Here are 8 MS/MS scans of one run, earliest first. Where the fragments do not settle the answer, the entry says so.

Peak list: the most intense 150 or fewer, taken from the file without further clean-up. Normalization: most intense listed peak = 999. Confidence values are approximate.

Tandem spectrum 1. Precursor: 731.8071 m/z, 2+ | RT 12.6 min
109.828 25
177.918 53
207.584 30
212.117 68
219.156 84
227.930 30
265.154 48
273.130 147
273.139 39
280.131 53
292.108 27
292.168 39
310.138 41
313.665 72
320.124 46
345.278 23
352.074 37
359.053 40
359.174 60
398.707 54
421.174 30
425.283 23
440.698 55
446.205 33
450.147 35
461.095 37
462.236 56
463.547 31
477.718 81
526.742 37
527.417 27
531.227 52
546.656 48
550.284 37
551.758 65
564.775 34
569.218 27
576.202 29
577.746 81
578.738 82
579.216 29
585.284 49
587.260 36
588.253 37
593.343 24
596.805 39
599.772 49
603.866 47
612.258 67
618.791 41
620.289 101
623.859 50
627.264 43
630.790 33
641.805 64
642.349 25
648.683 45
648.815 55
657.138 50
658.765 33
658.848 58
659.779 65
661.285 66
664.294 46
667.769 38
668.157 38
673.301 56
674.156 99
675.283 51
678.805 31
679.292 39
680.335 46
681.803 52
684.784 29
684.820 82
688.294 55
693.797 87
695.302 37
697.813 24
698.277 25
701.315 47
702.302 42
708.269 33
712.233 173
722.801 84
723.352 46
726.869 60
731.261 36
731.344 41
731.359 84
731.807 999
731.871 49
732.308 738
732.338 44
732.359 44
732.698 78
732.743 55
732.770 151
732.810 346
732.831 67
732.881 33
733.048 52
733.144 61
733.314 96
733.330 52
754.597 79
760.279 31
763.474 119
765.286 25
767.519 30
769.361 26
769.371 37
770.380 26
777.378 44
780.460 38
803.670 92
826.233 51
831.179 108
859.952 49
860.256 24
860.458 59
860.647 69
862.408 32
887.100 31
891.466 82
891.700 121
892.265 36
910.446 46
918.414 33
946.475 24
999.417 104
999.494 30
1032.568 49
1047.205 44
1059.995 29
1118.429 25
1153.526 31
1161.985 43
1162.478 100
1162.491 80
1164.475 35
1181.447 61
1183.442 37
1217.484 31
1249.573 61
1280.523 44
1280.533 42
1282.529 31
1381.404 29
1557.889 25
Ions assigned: 310.138 (y2 +YQ), 769.361 (y6), 999.417 (y8 +DD), 1162.478 (y9 +Y), 579.216 (b4), 765.286 (b6 +DA), 658.765 (b10++), 273.130 (a2), 722.801 (precursor-H2O++), 731.807 (precursor++), 732.308 (precursor++ iso1)
Likeliest peptide: HYYDDARTMYQ - uncertain, 45%

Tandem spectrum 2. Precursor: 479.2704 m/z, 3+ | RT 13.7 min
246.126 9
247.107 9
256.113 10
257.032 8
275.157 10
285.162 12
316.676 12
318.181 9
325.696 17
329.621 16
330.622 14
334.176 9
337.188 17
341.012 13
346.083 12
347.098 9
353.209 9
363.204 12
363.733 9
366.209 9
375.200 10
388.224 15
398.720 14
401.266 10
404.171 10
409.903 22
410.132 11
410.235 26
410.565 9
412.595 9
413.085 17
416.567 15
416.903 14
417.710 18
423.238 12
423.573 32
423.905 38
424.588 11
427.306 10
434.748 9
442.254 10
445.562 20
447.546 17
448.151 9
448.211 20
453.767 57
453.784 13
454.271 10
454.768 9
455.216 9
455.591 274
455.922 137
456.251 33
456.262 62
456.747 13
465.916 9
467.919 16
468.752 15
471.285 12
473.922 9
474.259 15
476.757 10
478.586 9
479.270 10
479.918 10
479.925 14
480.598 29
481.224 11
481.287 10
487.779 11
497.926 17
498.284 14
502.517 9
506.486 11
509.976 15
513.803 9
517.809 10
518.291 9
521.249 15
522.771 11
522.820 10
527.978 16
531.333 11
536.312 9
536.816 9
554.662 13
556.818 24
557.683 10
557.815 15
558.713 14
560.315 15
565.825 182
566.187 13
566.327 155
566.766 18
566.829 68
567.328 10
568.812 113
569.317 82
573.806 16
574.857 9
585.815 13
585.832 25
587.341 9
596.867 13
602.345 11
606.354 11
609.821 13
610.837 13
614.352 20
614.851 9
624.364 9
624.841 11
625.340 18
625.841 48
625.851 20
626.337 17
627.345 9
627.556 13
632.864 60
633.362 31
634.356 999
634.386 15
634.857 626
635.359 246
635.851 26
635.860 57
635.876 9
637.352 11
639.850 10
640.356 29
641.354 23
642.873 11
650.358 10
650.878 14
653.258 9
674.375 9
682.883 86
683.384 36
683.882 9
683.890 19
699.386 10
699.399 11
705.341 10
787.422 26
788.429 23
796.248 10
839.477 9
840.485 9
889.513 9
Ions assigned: 498.284 (y4), 285.162 (y5++ +A), 640.356 (y6 +A), 787.422 (y7 +F), 585.832 (y11++), 634.356 (y12++ +P), 423.238 (y12+++), 682.883 (y13++ +P), 455.591 (y13+++), 625.841 (y12-NH3++), 674.375 (y13-NH3++), 316.676 (b7-NH3++), 479.270 (precursor+++), 318.181 (int(VAF)), 481.287 (int(PGRVA)), 455.922 (y13+++ iso1), 626.337 (y12-NH3++ iso1), 634.857 (y12++ iso1), 635.359 (y12++ iso2), 635.860 (y12++ iso3), 641.354 (y6 iso1), 683.384 (y13++ iso1), 683.882 (y13++ iso2), 683.890 (y13++ iso2), 788.429 (y7 iso1)
Likeliest peptide: APPGRVAFAAVRSH - probable, 95%
Bond coverage: 7 of 13

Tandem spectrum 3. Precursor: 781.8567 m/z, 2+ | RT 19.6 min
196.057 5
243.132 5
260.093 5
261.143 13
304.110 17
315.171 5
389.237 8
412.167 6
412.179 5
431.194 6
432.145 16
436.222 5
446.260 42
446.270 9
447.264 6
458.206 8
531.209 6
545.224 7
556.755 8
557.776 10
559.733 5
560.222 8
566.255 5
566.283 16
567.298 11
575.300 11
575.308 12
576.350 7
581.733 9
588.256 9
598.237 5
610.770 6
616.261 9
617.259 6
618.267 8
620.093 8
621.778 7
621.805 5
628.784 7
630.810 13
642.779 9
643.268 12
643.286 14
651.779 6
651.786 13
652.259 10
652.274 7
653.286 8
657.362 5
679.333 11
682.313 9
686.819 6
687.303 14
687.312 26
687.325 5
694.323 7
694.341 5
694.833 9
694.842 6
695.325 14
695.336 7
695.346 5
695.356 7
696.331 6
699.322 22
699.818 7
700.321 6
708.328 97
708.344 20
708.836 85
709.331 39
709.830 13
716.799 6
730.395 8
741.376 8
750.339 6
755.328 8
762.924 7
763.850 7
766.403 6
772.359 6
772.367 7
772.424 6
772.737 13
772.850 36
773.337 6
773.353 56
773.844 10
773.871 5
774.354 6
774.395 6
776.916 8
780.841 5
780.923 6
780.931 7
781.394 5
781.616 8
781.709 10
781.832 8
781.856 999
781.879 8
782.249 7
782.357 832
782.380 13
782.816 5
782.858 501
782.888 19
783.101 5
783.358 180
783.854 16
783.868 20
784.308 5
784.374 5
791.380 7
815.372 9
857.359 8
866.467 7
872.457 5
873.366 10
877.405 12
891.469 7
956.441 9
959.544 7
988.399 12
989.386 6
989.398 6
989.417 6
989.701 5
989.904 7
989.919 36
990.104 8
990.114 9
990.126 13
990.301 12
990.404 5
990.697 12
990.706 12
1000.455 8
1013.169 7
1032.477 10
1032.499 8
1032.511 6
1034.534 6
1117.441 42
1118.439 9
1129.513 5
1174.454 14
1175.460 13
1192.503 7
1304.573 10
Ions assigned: none made
Likeliest peptide: unidentified

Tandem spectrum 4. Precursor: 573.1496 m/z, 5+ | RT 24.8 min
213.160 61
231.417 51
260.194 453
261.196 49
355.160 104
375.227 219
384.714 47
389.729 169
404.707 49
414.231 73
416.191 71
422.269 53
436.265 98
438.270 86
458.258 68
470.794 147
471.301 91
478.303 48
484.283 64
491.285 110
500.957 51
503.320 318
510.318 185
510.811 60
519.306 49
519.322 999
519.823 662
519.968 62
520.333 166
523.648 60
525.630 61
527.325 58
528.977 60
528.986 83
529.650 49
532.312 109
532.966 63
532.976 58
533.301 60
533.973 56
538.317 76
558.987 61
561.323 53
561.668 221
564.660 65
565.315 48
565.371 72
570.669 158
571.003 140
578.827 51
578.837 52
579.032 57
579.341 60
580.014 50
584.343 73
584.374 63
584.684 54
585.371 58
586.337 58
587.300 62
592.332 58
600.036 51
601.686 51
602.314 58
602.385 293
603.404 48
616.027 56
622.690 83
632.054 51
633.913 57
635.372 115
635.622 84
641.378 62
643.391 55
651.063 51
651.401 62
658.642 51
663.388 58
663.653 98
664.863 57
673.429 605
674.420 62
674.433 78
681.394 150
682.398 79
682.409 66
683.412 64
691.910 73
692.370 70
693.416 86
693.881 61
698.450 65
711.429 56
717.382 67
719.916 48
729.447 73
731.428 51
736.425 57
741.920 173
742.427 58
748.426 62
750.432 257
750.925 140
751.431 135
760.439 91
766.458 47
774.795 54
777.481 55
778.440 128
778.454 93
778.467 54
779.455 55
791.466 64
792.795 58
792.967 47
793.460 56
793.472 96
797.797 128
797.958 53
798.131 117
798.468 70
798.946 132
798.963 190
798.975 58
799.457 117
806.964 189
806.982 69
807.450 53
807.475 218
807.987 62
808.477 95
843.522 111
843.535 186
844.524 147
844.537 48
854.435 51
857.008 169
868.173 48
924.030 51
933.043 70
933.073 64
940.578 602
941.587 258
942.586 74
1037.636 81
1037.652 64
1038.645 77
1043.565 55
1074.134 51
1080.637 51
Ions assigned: 478.303 (y8++), 693.416 (y11++ +HHR), 641.378 (y16+++), 940.578 (b8), 470.794 (b8++), 1037.636 (b9 +P), 519.322 (b9++), 682.409 (b12++ +VVQ), 807.475 (b14++ +LH), 584.343 (b15+++ +H), 510.318 (b9-H2O++), 510.811 (b9-NH3++), 798.963 (b14-NH3++), 520.333 (int(HRLL)), 471.301 (b8++ iso1), 519.823 (b9++ iso1), 799.457 (b14-NH3++ iso1), 941.587 (b8 iso1), 942.586 (b8 iso2), 1038.645 (b9 iso1)
Likeliest peptide: HILGHRLLPVVQLHHRLAGRNRLR - favoured, 70%

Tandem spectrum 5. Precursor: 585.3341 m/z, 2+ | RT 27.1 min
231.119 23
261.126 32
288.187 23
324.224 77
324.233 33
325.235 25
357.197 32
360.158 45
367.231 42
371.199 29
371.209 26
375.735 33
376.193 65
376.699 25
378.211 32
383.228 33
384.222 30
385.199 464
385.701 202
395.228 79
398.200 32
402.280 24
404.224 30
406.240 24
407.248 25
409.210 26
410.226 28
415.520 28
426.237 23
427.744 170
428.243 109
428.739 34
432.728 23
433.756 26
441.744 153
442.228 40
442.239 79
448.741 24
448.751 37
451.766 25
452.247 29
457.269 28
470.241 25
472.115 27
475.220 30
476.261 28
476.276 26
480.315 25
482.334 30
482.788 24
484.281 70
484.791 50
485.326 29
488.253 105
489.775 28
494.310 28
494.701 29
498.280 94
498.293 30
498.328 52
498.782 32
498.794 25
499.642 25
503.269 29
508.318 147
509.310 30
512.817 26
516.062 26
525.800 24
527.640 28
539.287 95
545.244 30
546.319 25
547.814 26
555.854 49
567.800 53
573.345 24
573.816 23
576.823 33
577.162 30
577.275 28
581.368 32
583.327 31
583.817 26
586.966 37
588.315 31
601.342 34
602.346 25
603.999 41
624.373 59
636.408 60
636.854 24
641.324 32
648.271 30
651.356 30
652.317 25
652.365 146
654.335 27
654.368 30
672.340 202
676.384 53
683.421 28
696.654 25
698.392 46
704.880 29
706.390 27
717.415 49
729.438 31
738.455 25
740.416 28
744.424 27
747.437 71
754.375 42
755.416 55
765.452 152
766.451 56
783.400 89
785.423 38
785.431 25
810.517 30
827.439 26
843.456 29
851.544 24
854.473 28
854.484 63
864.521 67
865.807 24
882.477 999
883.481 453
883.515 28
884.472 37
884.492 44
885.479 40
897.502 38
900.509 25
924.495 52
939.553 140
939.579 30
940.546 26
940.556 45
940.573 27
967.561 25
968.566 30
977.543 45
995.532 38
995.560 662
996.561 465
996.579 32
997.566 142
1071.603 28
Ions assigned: 498.328 (y5), 810.517 (y8 +KPS), 939.553 (y9 +E), 231.119 (b2 +VM), 360.158 (b3 +E), 488.253 (b4 +K), 672.340 (b6 +PS), 385.199 (b7++ +P), 882.477 (b8 +L), 441.744 (b8++), 995.560 (b9 +L), 498.280 (b9++), 547.814 (b10++ +V), 470.241 (b4-H2O), 654.335 (b6-H2O), 376.193 (b7-H2O++), 977.543 (b9-H2O), 489.775 (b9-NH3++), 854.484 (a8), 967.561 (a9), 576.823 (precursor-NH3++), 395.228 (int(PSPL)), 442.228 (int(EKPS)), 385.701 (b7++ iso1), 498.782 (b9++ iso1), 883.481 (b8 iso1), 884.492 (b8 iso2), 940.556 (y9 iso1), 968.566 (a9 iso1), 996.561 (b9 iso1), 997.566 (b9 iso2)
Likeliest peptide: VMEKPSPLLVG - probable, 90%
Bond coverage: 8 of 10

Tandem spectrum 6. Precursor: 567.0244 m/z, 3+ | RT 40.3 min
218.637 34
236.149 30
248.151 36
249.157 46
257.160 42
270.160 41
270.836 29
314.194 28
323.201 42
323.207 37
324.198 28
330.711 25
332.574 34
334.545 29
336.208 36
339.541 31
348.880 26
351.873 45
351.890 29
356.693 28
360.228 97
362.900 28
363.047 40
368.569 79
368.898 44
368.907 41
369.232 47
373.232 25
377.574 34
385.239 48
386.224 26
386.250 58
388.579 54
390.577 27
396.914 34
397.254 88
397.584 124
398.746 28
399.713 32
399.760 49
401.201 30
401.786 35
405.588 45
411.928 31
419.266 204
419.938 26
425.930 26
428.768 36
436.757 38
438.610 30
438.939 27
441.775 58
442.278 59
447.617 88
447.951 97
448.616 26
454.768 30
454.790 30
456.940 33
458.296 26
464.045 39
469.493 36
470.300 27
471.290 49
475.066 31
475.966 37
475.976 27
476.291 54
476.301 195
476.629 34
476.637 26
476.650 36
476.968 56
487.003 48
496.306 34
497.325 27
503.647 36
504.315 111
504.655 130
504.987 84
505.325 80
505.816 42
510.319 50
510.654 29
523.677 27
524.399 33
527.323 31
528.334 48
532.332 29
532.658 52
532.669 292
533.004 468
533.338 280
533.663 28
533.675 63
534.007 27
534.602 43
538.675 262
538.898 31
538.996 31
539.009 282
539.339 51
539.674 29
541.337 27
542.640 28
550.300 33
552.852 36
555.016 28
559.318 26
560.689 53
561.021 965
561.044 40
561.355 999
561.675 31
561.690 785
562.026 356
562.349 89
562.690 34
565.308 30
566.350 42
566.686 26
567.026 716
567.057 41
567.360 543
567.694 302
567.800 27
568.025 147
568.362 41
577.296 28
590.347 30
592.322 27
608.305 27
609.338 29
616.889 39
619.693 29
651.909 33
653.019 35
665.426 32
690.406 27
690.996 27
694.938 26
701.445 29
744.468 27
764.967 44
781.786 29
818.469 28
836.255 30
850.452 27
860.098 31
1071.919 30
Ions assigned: none made
Likeliest peptide: none found

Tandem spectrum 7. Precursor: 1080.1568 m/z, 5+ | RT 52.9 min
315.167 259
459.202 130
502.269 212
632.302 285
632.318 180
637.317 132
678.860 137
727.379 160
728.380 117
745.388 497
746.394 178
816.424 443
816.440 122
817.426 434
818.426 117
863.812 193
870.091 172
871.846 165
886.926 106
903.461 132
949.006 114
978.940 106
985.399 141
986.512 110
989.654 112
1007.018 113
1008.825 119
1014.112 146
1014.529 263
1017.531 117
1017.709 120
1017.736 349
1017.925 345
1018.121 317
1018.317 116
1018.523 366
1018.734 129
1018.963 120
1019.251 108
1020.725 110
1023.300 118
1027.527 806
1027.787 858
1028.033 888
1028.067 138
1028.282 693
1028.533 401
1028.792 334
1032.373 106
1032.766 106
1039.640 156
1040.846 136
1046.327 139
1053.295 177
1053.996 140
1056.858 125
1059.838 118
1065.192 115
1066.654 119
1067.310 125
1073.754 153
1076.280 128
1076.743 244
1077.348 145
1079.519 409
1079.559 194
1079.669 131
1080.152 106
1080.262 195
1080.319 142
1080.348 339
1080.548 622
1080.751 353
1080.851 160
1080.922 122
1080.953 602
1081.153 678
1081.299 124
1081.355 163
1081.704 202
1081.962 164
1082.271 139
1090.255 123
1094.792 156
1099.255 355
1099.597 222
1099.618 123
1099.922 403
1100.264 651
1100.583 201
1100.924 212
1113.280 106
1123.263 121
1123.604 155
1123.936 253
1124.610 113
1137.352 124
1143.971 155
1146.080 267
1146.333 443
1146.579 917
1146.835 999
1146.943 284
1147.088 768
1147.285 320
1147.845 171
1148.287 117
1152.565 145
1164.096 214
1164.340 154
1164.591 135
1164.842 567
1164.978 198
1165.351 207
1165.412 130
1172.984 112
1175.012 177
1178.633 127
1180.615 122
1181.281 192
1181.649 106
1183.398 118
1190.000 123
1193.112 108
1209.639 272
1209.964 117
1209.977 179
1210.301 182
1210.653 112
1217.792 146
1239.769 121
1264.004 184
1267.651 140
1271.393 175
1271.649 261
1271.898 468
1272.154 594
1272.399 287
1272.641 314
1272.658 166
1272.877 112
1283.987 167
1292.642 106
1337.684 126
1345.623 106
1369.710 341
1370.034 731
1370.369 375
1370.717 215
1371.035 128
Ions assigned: none made
Likeliest peptide: no peptide assigned

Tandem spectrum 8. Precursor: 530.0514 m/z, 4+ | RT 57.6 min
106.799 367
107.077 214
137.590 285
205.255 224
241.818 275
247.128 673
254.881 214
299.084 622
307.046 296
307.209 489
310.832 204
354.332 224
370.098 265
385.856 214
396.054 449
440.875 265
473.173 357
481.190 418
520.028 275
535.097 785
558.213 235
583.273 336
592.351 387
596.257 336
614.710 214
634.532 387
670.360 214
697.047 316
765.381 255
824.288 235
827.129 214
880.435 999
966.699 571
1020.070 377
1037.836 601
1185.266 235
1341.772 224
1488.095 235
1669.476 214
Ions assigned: none made
Likeliest peptide: no peptide assigned

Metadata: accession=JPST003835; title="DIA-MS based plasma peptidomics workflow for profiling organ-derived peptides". Material from Mus musculus was analysed. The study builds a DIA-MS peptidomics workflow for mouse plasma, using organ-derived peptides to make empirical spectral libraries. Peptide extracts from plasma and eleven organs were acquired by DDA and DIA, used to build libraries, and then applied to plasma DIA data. Sample conditions: material: cerebellum; extract: endogenous peptide extract. The spectra come from peptides that were not subjected to protease digestion. Instrument = timsTOF HT.